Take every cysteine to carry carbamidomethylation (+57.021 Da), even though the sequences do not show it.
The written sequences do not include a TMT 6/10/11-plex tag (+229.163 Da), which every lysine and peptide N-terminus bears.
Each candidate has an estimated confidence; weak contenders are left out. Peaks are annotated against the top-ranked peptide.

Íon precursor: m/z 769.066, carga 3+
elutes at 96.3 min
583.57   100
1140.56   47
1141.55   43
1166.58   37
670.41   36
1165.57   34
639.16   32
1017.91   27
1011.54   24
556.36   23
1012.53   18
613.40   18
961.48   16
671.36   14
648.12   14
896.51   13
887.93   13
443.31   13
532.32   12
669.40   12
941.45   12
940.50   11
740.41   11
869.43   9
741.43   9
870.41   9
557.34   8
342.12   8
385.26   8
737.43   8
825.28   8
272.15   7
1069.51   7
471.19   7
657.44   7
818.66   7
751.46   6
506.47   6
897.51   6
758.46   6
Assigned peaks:
y(11) 2+: 583.57
b(10): 1140.56
b(10) iso1: 1141.55
b(6): 670.41
y(11): 1165.57
b(19) 2+: 1017.91
y(9) or b(9): 1011.54
b(4): 556.36
b(5): 613.40
b(6) iso1: 671.36
y(12) 2+ or b(12) 2+: 648.12
b(8): 896.51
b(17) 2+: 887.93
b(3): 443.31
y(4): 532.32
y(5): 669.40
y(8): 940.50
y(6): 740.41
y(7): 869.43
b(4) iso1: 557.34
y(3): 385.26
y(2): 272.15
b(8) iso1: 897.51
Best hit: AAALGGPEDEPGAAEAHFLPR
P(correct): 99%
Formula: C99[13C]4H158N27[15N]O32
Matched intensity: 71%
Cleavages seen: 13 of 20
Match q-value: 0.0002
From protein: Male-specific lethal 1 homolog (MSL1, Q68DK7)
Species: Homo sapiens
Precursor neutral mass: 2304.176 Da

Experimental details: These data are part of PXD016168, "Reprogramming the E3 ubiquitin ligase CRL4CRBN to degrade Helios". The material is from Homo sapiens. Sample conditions: run type: fraction series; strain: Jurkat; material: cells; health: T-cell acute lymphoblastic leukemia cell line; time: 4 hours; tmt channels: vehicle (DMSO) x3, ALV1 1 µM, ALV2 1 µM; fraction: 5. Enzyme used for proteolysis: trypsin. The mass spectrometer used was Orbitrap Fusion Lumos, with CID as the fragmentation method. Expect fragment mass errors of up to 0.5 m/z.